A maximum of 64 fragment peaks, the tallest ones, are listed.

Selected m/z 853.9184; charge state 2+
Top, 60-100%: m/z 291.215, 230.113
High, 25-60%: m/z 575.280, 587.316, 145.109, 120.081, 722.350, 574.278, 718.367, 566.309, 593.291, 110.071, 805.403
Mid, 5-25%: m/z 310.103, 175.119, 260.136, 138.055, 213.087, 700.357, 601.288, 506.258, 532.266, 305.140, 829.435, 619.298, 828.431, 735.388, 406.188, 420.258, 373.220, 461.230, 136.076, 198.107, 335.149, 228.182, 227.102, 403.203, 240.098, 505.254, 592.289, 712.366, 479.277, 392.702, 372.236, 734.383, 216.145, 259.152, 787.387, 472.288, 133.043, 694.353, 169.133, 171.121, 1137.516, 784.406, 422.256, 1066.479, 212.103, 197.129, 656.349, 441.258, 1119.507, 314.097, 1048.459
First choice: [iTRAQ4plex]-NLC[Carbamidomethyl]SVSC[Carbamidomethyl]TALLNPN, probability 99%
Modified residues: an iTRAQ 4-plex tag on the N-terminus, carbamidomethylation on C3 and carbamidomethylation on C7
Molecular formula: C67[13C]3H119N20[15N]O24S2
Calculated mass: 1705.8249 Da
Precursor mass error: -1.6 ppm
Bond coverage: 9 of 13
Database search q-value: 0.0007
Protein match: Lysozyme-like protein 4 (Lyzl4, Q9D925)
Species: Mus musculus
Observed mass: 1705.822 Da
Specificity: one end was not made by the enzyme
Peak identities:
- 230.113: y2
- 259.152: b1
- 372.236: b2
- 532.266: b3
- 619.298: b4
- 718.367: b5
- 805.403: b6
- 1066.479: b8
- 1137.516: b9
- 212.103: y2-H2O
- 213.087: y2-NH3
- 601.288: b4-H2O
- 700.357: b5-H2O
- 787.387: b6-H2O
- 1048.459: b8-H2O
- 1119.507: b9-H2O
- 133.043: immonium C(cam)
- 145.109: cleaved tag

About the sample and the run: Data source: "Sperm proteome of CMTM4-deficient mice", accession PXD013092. The biological source of the sample is Mus musculus. Conditions of this sample: material: sperm; itraq mix: Cmtm4 knockout and wild type. Digested with trypsin. MS/MS acquired on Q Exactive.